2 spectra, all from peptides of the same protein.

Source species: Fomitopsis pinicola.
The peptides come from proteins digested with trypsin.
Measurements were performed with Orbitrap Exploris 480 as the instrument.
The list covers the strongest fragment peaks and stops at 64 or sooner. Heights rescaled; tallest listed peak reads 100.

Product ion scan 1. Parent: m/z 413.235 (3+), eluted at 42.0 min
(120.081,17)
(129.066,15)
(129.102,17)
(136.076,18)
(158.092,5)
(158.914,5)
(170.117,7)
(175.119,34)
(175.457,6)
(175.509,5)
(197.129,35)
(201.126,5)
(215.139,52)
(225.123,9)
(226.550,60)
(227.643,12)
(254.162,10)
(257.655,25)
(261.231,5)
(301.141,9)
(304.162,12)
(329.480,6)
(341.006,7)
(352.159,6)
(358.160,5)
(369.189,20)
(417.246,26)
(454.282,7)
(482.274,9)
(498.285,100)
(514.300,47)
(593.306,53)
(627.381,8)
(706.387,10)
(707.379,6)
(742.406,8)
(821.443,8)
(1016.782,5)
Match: EIPRDLPLER - firm, 99%
Peak labels: 158.09 is y1-17 | 175.12 is y1 | 215.14 is a2 | 225.12 is b2-18 | 254.16 is internal PR | 257.66 is y4^2 | 304.16 is y2 | 369.19 is internal PRD | 417.25 is y3 | 482.27 is internal IPRD | 498.29 is y8^2 | 514.30 is y4 | 593.31 is b5-18 | 627.38 is y5 | 706.39 is b6-18 | 707.38 is b6-17 | 742.41 is y6 | 821.44 is b7

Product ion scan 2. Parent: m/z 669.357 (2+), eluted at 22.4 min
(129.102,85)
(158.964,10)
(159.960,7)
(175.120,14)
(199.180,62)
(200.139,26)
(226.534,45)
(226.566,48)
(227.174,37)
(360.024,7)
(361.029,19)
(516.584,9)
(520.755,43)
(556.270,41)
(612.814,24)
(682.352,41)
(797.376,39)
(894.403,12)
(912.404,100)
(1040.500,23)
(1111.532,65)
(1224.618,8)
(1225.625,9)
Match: ILAKDDGTVSYR - firm, 99%
Peak labels: 175.12 is y1 | 199.18 is a2 | 200.14 is internal AK | 227.17 is b2 | 520.76 is y9^2 | 556.27 is y10^2 | 612.81 is y11^2 | 682.35 is y6 | 797.38 is y7 | 894.40 is y8-18 | 912.40 is y8 | 1040.50 is y9 | 1111.53 is y10 | 1224.62 is y11 | 1225.63 is y11 13C

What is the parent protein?
Intradiol ring-cleavage dioxygenases domain-containing protein (FOMPIDRAFT_1123737, S8FNJ1, Fomitopsis schrenkii).

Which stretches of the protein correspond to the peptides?
EIPRDLPLER (24-33), ILAKDDGTVSYR (209-220).

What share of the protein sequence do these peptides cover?
They account for 22 of the protein's 345 residues (6%).